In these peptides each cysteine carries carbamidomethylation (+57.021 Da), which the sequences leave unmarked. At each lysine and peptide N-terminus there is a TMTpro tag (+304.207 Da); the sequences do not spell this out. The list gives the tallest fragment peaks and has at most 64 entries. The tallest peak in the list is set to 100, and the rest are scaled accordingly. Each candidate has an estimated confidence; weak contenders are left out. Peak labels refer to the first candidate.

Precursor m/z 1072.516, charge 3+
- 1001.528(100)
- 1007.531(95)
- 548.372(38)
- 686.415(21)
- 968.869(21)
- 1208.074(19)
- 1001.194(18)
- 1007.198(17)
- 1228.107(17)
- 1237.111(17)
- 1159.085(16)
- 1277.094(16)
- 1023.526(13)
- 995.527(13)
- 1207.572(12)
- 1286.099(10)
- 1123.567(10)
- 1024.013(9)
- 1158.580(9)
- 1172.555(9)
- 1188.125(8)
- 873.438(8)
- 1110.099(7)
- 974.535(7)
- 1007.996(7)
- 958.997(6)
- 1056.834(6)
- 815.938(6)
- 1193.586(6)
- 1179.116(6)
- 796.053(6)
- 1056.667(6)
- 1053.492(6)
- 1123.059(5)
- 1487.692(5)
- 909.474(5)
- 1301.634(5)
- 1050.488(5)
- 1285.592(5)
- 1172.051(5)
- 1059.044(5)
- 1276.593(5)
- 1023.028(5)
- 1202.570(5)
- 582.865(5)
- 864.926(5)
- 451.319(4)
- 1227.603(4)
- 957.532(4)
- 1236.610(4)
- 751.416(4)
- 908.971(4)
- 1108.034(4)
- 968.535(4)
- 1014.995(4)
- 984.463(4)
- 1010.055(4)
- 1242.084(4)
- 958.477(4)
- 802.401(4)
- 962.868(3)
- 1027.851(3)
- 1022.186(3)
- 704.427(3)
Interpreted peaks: y1 = 451.319; y2 = 548.372; b6-H3PO4 2+ = 582.865; y4-H3PO4 = 704.427; b9-H3PO4 2+ = 751.416; y4 = 802.401; b10-H3PO4 2+ = 815.938; b10 2+ = 864.926; y5 = 873.438; b12-H3PO4 2+ = 908.971; b12-H3PO4 2+ M+1 = 909.474; y6-H2O = 984.463; b14-H3PO4 2+ = 1023.028; b16-H3PO4 2+ = 1123.059; b16-H3PO4 2+ M+1 = 1123.567; b17-H3PO4 2+ = 1158.580; b17-H3PO4 2+ M+1 = 1159.085; b16 2+ = 1172.051; b16 2+ M+1 = 1172.555; y8 = 1202.570; b17 2+ = 1207.572; b17 2+ M+1 = 1208.074; b18-H2O 2+ = 1242.084; b19-H3PO4 2+ = 1285.592; b19-H3PO4 2+ M+1 = 1286.099; y9 = 1301.634; y11 = 1487.692
Best candidate: SSKAS[Phospho]LGS[Phospho]LEGEVEAEASS[Phospho]PK
Confidence in the match: 0.40
Other possibilities: SS[Phospho]KASLGS[Phospho]LEGEVEAEASS[Phospho]PK (prob. 0.25); S[Phospho]SKASLGS[Phospho]LEGEVEAEASS[Phospho]PK (prob. 0.15); SSKAS[Phospho]LGS[Phospho]LEGEVEAEAS[Phospho]SPK (prob. 0.05)
Positional isomers that this scan does not fully resolve.
Protein match: AHNAK nucleoprotein (Ahnak, E9Q616) | Organism: Mus musculus | Neutral mass: 3214.526 Da

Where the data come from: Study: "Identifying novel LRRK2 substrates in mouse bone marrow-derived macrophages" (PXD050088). The biological material was derived from Mus musculus. Protease used: trypsin. Instrument used: Orbitrap Eclipse. Fragmentation used: CID.